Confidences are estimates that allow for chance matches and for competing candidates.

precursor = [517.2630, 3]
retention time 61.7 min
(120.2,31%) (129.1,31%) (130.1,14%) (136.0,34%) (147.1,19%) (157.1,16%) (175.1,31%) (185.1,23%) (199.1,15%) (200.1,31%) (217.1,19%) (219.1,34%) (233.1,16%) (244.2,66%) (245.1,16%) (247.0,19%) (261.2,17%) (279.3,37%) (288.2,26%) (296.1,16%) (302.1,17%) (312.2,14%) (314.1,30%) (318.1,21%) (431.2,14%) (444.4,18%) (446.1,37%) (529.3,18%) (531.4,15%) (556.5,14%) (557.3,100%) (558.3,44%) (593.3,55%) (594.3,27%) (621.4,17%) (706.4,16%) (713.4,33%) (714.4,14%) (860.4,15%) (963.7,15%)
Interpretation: M[Oxidation]VAQFPFGVPSEPK
Chance of being right: 0.99
PTMs: oxidation on M1 | Elemental formula: C72H108N16O20S | Calculated mass: 1548.7647 Da | Mass error: +1.6 ppm | Bond coverage: 9 of 13 | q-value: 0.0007 | Protein: Titin (TTN, Q8WZ42) | Residues: 20010-20023 | Taxon: Homo sapiens | Precursor neutral mass: 1548.767 Da | Stretches of unproven order: M1-V2, G8-V9, P10-E12
Peak labels: y5 at 557.3; y2 at 244.2; b5 at 593.3; y5 13C at 558.3; y5^2 at 279.3; b4 at 446.1; a2 at 219.1; y7 at 713.4; y1-H2O at 129.1; imm F at 120.2; b5 13C at 594.3; b3 at 318.1; b2 at 247.0; y1 at 147.1; y8 at 860.4; y8^2 at 431.2; y7 13C at 714.4

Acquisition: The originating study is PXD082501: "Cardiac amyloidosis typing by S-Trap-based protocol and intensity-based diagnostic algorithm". The specimen is from Homo sapiens. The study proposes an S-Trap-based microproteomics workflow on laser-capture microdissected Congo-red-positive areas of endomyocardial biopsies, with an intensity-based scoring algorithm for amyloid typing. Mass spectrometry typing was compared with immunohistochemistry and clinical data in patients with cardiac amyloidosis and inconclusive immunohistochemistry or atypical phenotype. The sample: material: endomyocardial biopsy, amyloid-rich microdissected area; clinical group: cardiac amyloidosis; extract: S-Trap tryptic digest. The peptides come from proteins digested with trypsin. The peptide ions were fragmented by HCD; the mass spectrometer was Orbitrap Fusion. Fragment tolerance: 0.5 m/z.